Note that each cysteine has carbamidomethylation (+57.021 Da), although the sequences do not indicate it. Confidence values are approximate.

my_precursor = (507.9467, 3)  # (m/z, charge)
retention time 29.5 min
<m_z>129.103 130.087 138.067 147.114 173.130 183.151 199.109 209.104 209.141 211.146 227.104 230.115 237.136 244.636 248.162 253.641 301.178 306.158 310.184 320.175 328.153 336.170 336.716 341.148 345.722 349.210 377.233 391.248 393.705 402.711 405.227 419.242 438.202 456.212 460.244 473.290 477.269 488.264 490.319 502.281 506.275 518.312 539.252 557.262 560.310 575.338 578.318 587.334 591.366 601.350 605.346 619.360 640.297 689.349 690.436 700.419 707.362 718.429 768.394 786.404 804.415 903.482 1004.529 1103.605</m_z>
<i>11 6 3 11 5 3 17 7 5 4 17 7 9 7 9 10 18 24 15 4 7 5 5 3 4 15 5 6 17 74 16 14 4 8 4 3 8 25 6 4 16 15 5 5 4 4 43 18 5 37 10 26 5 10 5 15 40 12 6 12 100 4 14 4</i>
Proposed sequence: LPAHVTVPETQTTK
Match confidence: 99%
Alternative assignments: nothing close
Precursor mass error: -1.0 ppm
Matched intensity: 85%
Bonds covered: 11 of 13
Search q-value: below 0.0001
Protein match: Protein purity of essence (LOC113494523, A0A7E5VK81)
Location: 152-165
Taxon: Trichoplusia ni
Observed mass: 1520.818 Da
Stretches of unproven order: L1-P2, A3-H4
What each peak is: 129.103 = y1-H2O; 130.087 = y1-NH3; 147.114 = y1; 183.151 = a2; 199.109 = internal PE-CO; 209.104 = internal AH; 209.141 = internal HV-CO; 211.146 = b2; 227.104 = internal PE; 230.115 = internal TQ; 237.136 = internal HV; 248.162 = y2; 301.178 = b6-H2O++; 306.158 = internal PAH; 310.184 = b6++; 328.153 = internal PET; 349.210 = y3; 391.248 = a4; 393.705 = y7-H2O++; 402.711 = y7++; 405.227 = internal PAHV; 419.242 = b4; 456.212 = internal PETQ; 460.244 = y4-NH3; 477.269 = y4; 490.319 = a5; 506.275 = internal PAHVT; 518.312 = b5; 557.262 = internal PETQT; 560.310 = y5-H2O; 578.318 = y5; 591.366 = a6; 601.350 = b6-H2O; 605.346 = internal PAHVTV; 619.360 = b6; 689.349 = y6-H2O; 690.436 = a7; 700.419 = b7-H2O; 707.362 = y6; 718.429 = b7; 786.404 = y7-H2O; 804.415 = y7; 903.482 = y8; 1004.529 = y9; 1103.605 = y10

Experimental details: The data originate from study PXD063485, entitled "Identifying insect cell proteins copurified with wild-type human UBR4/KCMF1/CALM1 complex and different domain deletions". Material from Trichoplusia ni was analysed. Proteins were proteolysed with trypsin. Note that the data were acquired on Orbitrap Exploris 480 with HCD fragmentation.